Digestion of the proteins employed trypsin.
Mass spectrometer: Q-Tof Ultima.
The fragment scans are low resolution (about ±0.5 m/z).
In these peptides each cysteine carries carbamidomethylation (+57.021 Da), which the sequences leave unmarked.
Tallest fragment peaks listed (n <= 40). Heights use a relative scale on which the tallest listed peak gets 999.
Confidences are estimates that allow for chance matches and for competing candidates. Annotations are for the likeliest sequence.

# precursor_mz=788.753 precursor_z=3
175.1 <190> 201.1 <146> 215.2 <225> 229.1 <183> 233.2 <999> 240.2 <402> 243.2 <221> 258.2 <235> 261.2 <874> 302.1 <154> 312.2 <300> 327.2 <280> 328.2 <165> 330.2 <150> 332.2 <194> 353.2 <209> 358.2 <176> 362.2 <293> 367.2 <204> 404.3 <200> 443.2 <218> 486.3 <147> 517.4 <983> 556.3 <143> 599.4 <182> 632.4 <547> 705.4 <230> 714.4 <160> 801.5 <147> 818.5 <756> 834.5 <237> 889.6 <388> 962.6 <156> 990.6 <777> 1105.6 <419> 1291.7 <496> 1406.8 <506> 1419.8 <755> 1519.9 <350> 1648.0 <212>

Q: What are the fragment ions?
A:
| m/z | ion |
|---|---|
| 175.1 | y1 |
| 233.2 | a2 |
| 243.2 | b2-H2O |
| 261.2 | b2 |
| 404.3 | y3 |
| 517.4 | y4 |
| 632.4 | y5 |
| 801.5 | y6-NH3 |
| 818.5 | y6 |
| 889.6 | y7 |
| 990.6 | y8 |
| 1105.6 | y9 |
| 1291.7 | y10 |
| 1406.8 | y11 |
| 1519.9 | y12 |
| 1648.0 | y13 |

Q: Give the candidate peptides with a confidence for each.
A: {"IFVDIEKLDWDTAWDLTKR": "99%"}